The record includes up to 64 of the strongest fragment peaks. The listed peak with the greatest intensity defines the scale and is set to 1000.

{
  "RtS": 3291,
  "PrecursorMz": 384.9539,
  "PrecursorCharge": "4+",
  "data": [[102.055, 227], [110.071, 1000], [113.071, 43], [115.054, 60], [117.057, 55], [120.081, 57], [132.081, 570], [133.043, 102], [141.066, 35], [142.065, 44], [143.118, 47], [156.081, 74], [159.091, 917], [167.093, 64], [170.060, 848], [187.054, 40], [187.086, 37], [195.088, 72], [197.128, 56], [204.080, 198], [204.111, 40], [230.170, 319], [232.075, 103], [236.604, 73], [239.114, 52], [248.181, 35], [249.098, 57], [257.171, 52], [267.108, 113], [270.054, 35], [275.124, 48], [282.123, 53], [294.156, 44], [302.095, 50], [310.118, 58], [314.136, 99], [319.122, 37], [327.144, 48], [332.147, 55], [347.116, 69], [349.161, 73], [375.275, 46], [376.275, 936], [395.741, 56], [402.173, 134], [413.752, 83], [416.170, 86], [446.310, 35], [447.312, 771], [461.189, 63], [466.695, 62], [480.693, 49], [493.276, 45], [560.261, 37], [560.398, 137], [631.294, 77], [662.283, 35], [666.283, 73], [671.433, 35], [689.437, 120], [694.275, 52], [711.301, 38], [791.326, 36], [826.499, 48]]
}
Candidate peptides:
#1 WC(cam)AVGHHEIAK(tmt) (confidence 99%)
Mods: carbamidomethylation on C2 and a TMT 6/10/11-plex tag on K11
Elemental formula: C66[13C]4H106N19[15N]O17S
Calculated mass: 1535.7870 Da
Precursor neutral mass: 1535.786 Da
Residues the ladder does not order: W1-C2, A3-H6
Fragment annotation: E immonium (102.055); H immonium (110.071); C(cam) immonium (133.043); W immonium (159.091); int GH-CO (167.093); int GH (195.088); int C(cam)A-CO (204.080); whole tag (230.170); int C(cam)A (232.075); int HE-CO (239.114); int HE-H2O (249.098); int HE (267.108); int HH (275.124); int VGH (294.156); a2 (319.122); int GHH (332.147); b2 (347.116); y1 (376.275); y5++ (413.752); y2 (447.312); int GHHE (461.189); y3 (560.398); y4-H2O (671.433); y4 (689.437); b6 (711.301); y5 (826.499)

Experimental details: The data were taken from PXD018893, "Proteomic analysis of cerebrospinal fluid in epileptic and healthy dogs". The sample was sourced from Canis lupus familiaris. Experimental condition: material: cerebrospinal fluid. The digesting enzyme was trypsin. Run on Q Exactive Plus.